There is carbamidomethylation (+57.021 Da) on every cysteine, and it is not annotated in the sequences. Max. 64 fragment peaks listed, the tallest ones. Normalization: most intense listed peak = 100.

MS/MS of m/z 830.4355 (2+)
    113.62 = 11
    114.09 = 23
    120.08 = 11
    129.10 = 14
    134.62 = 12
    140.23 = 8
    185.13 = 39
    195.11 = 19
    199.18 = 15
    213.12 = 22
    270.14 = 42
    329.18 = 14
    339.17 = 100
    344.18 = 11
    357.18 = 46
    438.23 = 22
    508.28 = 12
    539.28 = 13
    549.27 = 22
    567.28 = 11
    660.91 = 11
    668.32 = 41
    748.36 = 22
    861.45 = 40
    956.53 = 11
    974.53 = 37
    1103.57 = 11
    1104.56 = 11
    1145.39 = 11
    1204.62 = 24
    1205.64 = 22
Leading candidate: [Acetyl]-VAGSVTELIQAAEAMK (90%)
Mods: acetylation on the N-terminus; Precursor error: +0.9 ppm; From protein: Talin-1 (TLN1, Q9Y490); Species: Homo sapiens; Order not fixed by the main ion series: V1-A2, Q10-A11, A12-K16
Peak labels:
a1 114.09
y1-H2O 129.10
a2 185.13
b2-H2O 195.11
b2 213.12
b3 270.14
a4 329.18
b4-H2O 339.17
int TEL 344.18
b4 357.18
b5-H2O 438.23
b6-H2O 539.28
y5 549.27
b7-H2O 668.32
y7 748.36
y8 861.45
y9 974.53
y10 1103.57
y11 1204.62

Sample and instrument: The specimen is from Homo sapiens. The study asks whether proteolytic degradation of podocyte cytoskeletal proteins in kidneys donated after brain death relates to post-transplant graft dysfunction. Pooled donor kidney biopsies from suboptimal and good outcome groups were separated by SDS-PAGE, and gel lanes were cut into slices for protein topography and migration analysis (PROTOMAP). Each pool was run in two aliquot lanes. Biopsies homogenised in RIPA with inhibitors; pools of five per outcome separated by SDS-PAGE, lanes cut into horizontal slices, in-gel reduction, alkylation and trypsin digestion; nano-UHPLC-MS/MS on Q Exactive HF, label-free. Sample details: run type: fraction series; material: kidney cortex biopsy, pooled; fraction: gel slice 04. Proteins were subjected to digestion with trypsin. Data acquired on Q Exactive HF.